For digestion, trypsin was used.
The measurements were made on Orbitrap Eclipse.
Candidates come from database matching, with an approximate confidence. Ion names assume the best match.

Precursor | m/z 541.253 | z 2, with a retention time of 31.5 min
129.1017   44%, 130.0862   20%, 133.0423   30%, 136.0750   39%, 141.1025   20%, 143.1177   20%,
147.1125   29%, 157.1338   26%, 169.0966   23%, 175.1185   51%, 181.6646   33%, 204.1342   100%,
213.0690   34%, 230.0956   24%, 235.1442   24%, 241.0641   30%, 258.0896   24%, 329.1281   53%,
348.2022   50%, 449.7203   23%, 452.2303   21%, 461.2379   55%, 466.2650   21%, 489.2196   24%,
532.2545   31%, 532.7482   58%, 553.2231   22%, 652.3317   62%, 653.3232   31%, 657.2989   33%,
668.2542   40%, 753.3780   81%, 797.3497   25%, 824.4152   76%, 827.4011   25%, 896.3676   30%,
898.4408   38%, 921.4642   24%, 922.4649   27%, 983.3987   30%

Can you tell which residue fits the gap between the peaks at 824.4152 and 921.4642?
Measured gap 97.0490 versus residue mass 97.0528: a match to proline (P).

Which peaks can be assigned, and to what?
147.1125 → y1+
204.1342 → y2+
466.2650 → y4+
652.3317 → y6+
753.3780 → y7+
824.4152 → y8+
921.4642 → y9+
461.2379 → y9++
258.0896 → b2+
329.1281 → b3+
129.1017 → y1-H2O+
130.0862 → y1-NH3+
452.2303 → y9-H2O++
133.0423 → a1+
230.0956 → a2+
141.1025 → int(PA-CO)
169.0966 → int(PA)
136.0750 → imm(Y)
922.4649 → y9+ iso1

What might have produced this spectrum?
C(+57.02)PATGEYVGK
ID confidence: high, 99%

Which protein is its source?
Probable aldehyde dehydrogenase (Rv0223c, I6X8S7), residues 30 to 39.

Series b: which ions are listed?
b2 and b3.

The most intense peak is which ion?
m/z: 204.1342 | Ion: y2+ | Description: the last 2 residues (GK), charge 1+